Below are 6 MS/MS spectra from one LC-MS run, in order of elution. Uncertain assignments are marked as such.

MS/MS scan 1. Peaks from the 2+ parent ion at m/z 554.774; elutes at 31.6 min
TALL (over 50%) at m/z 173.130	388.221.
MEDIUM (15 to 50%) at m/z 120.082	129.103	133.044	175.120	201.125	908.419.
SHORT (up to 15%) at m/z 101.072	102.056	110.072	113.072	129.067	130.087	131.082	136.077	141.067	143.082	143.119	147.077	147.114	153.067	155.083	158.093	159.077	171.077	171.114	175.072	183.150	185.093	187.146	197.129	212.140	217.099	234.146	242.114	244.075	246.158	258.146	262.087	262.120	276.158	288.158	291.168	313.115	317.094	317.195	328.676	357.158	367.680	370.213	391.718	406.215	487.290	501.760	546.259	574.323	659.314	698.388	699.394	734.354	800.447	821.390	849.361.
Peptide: SLSSC(+57.02)SVPGSK
Certainty: 0.99
Modified residues: carbamidomethylation on C5
Backbone bonds with an ion: 9 of 10
Protein: Triokinase/FMN cyclase (TKFC, Q3LXA3)
Organism: Homo sapiens
Ion assignments: [(129.10, "y1-H2O"), (130.09, "y1-NH3"), (133.04, "immonium C(cam)"), (147.08, "int(SS-CO)"), (147.11, "y1"), (155.08, "int(PG)"), (173.13, "a2"), (175.07, "int(SS)"), (197.13, "int(VP)"), (201.13, "b2"), (234.15, "y2"), (242.11, "int(PGS)"), (288.16, "b3"), (291.17, "y3"), (367.68, "y7++"), (370.21, "y4-H2O"), (388.22, "y4"), (487.29, "y5"), (546.26, "p-NH3++"), (574.32, "y6"), (734.35, "y7"), (821.39, "y8"), (908.42, "y9")]

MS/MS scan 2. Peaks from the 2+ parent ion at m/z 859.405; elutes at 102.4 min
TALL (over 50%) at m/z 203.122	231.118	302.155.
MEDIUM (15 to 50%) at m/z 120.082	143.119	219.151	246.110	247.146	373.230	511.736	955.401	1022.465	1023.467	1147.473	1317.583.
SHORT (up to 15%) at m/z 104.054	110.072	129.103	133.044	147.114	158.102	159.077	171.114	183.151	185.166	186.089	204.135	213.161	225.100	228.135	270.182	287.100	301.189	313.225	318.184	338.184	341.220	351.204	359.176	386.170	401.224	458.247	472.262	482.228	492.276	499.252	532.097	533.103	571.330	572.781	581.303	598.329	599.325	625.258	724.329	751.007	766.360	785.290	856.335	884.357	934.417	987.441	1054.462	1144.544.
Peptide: MVAVGIC(+57.02)GTDDHVVSGT
Certainty: 0.90
Modified residues: carbamidomethylation on C7
Backbone bonds with an ion: 6 of 16
Protein: Alcohol dehydrogenase 1A (ADH1A, P07327)
Organism: Homo sapiens
Ion assignments: [(104.05, "immonium M"), (110.07, "immonium H"), (133.04, "immonium C(cam)"), (143.12, "int(VA-CO)"), (159.08, "y2-H2O"), (171.11, "int(VA)"), (203.12, "a2"), (228.14, "int(AVG)"), (231.12, "b2"), (246.11, "y3-H2O"), (270.18, "int(VAV)"), (302.16, "b3"), (341.22, "int(AVGI)"), (373.23, "a4"), (401.22, "b4"), (458.25, "b5"), (571.33, "b6"), (581.30, "y6-H2O"), (987.44, "y10"), (1147.47, "y11"), (1317.58, "y13")]

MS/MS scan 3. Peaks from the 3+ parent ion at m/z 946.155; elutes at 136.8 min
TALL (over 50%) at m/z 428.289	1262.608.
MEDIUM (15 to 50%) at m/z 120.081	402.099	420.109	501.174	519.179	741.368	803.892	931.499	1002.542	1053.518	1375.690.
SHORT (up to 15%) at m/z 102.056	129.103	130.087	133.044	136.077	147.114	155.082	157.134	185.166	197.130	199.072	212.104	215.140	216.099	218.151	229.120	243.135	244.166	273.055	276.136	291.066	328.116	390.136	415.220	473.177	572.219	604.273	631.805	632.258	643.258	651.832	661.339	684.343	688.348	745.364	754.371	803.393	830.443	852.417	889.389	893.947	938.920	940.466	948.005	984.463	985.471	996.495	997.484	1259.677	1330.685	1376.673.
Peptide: VRGQ(+0.98)AGGGGPGTGPGLGEAGSLATC(+57.02)ELPLAK
Certainty: 0.90
Modified residues: deamidation on Q4 and carbamidomethylation on C25
Backbone bonds with an ion: 11 of 30
Protein: Methionine-R-sulfoxide reductase B2, mitochondrial (MSRB2, Q9Y3D2)
Organism: Homo sapiens
Ion assignments: [(102.06, "immonium E"), (120.08, "b2-NH3++"), (129.10, "y1-H2O"), (130.09, "y1-NH3"), (133.04, "immonium C(cam)"), (147.11, "y1"), (155.08, "int(GP)"), (212.10, "int(GGP)"), (215.14, "int(EL-CO)"), (216.10, "int(GTG)"), (218.15, "y2"), (243.14, "int(EL)"), (428.29, "y4"), (651.83, "b16-H2O++"), (684.34, "b8"), (741.37, "b9"), (745.36, "b18-NH3++"), (830.44, "y7"), (852.42, "b21-H2O++"), (931.50, "y8"), (940.47, "p-NH3+++"), (996.50, "b12"), (1002.54, "y9"), (1053.52, "b13"), (1259.68, "y12")]

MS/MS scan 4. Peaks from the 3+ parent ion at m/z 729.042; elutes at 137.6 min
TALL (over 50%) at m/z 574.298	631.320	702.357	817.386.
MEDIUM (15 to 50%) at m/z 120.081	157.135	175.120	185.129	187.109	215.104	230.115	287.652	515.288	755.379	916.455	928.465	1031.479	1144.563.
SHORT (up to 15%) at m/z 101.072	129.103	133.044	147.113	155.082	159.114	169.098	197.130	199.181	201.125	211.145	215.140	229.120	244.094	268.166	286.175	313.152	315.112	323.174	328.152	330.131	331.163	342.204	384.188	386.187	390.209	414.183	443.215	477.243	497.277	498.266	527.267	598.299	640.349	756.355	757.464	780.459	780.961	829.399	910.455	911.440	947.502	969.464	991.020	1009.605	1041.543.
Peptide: AITQTPGC(+57.02)VLLDVDAGPSTNR
Certainty: 0.99
Modified residues: carbamidomethylation on C8
Backbone bonds with an ion: 15 of 20
Protein: Formimidoyltransferase-cyclodeaminase (FTCD, O95954)
Organism: Homo sapiens
Ion assignments: [(101.07, "immonium Q"), (133.04, "immonium C(cam)"), (155.08, "int(PG)"), (157.14, "a2"), (175.12, "y1"), (185.13, "b2"), (187.11, "int(DV-CO)"), (197.13, "int(IT-H2O)"), (201.13, "int(LD-CO)"), (215.10, "int(DV)"), (215.14, "int(IT)"), (229.12, "int(LD)"), (230.12, "int(TQ)"), (244.09, "int(DAG)"), (268.17, "b3-H2O"), (286.18, "b3"), (287.65, "y5++"), (313.15, "int(AGPS)"), (315.11, "int(PGC(+57.02))"), (330.13, "int(DVD)"), (331.16, "int(TQT)"), (342.20, "int(LLD)"), (384.19, "int(QTPG)"), (390.21, "y3"), (414.18, "int(PGC(+57.02)V)"), (443.22, "int(LDVD)"), (477.24, "y4"), (497.28, "b5-H2O"), (498.27, "b5-NH3"), (515.29, "b5"), (527.27, "int(PGC(+57.02)VL)"), (574.30, "y5"), (631.32, "y6"), (640.35, "int(PGC(+57.02)VLL)"), (702.36, "y7"), (817.39, "y8"), (829.40, "b8"), (910.46, "b9-H2O"), (911.44, "b9-NH3"), (916.46, "y9"), (928.47, "b9"), (1031.48, "y10"), (1041.54, "b10"), (1144.56, "y11")]

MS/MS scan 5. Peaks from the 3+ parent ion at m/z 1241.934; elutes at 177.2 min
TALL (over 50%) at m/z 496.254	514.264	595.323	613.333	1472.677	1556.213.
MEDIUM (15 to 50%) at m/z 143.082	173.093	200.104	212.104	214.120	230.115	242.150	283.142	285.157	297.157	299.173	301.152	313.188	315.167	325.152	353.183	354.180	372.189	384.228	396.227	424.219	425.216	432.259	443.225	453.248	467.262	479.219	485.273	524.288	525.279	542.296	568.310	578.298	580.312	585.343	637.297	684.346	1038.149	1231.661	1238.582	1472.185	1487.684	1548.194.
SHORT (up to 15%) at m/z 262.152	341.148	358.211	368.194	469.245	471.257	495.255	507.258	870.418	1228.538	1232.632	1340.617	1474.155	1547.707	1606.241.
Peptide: AAATQAVPAPNQQPEVFC(+57.02)N(+0.98)QIFINNEWHDAVSR
Certainty: 0.25
Other possibilities: AAATQAVPAPNQQPEVFC(+57.02)NQIFIN(+0.98)NEWHDAVSR (confidence 0.20); AAATQAVPAPNQQPEVFC(+57.02)NQIFINN(+0.98)EWHDAVSR (confidence 0.20); AAATQAVPAPNQQPEVFC(+57.02)NQ(+0.98)IFINNEWHDAVSR (confidence 0.20)
The site of the modification is ambiguous.
Protein: Aldehyde dehydrogenase, mitochondrial (ALDH2, P05091)
Organism: Homo sapiens
Ion assignments, assuming the first: [(143.08, "b2"), (173.09, "int(AT)"), (200.10, "int(QA)"), (212.10, "int(PN)"), (214.12, "b3"), (230.12, "int(TQ)"), (242.15, "int(QI)"), (262.15, "y2"), (283.14, "int(APN)"), (297.16, "b4-H2O"), (299.17, "int(QAV)"), (301.15, "int(ATQ)"), (315.17, "b4"), (354.18, "int(QQP)"), (372.19, "int(AATQ)"), (396.23, "int(QAVP)"), (425.22, "b5-H2O"), (432.26, "y4"), (443.23, "b5"), (496.25, "b6-H2O"), (514.26, "b6"), (595.32, "b7-H2O"), (613.33, "b7"), (684.35, "y6"), (870.42, "y7"), (1238.58, "y20++"), (1472.19, "y24++"), (1472.68, "y24++ isotope"), (1547.71, "y26-NH3++")]

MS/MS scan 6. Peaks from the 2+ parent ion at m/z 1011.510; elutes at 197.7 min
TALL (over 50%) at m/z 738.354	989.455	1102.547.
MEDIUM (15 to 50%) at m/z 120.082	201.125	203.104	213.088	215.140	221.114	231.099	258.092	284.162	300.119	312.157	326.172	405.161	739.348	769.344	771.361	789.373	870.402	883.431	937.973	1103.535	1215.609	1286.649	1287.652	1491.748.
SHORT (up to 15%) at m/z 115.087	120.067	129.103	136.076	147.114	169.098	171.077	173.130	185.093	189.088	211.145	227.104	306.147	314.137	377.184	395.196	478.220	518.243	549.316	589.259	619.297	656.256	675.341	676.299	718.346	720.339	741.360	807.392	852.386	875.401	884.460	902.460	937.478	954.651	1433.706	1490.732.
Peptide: LSTETGFALLGGHPC(+57.02)FLTT
Certainty: 0.99
Modified residues: carbamidomethylation on C15
Backbone bonds with an ion: 12 of 18
Protein: Ornithine transcarbamylase, mitochondrial (OTC, P00480)
Organism: Homo sapiens
Ion assignments: [(120.07, "y1"), (120.08, "immonium F"), (171.08, "int(ST-H2O)"), (173.13, "a2"), (189.09, "int(ST)"), (201.13, "b2"), (203.10, "y2-H2O"), (213.09, "int(TE-H2O)"), (215.14, "int(LT)"), (221.11, "y2"), (231.10, "int(TE)"), (258.09, "int(PC(+57.02))"), (284.16, "b3-H2O"), (306.15, "int(TGF)"), (377.18, "int(TGFA)"), (405.16, "int(PC(+57.02)F)"), (518.24, "int(PC(+57.02)FL)"), (619.30, "int(PC(+57.02)FLT)"), (718.35, "b7-H2O"), (720.34, "y6-H2O"), (738.35, "y6"), (771.36, "b15++"), (789.37, "b8-H2O"), (807.39, "b8"), (875.40, "y7"), (902.46, "b9-H2O"), (989.46, "y9"), (1102.55, "y10"), (1215.61, "y11"), (1286.65, "y12"), (1287.65, "y12 isotope"), (1433.71, "y13"), (1490.73, "y14"), (1491.75, "y14 isotope")]

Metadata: The sample was sourced from Homo sapiens. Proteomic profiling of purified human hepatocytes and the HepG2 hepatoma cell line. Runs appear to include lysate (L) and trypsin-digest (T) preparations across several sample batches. Sample conditions: method: Q Exactive, LC-MS/MS. Note that fragmentation was by HCD.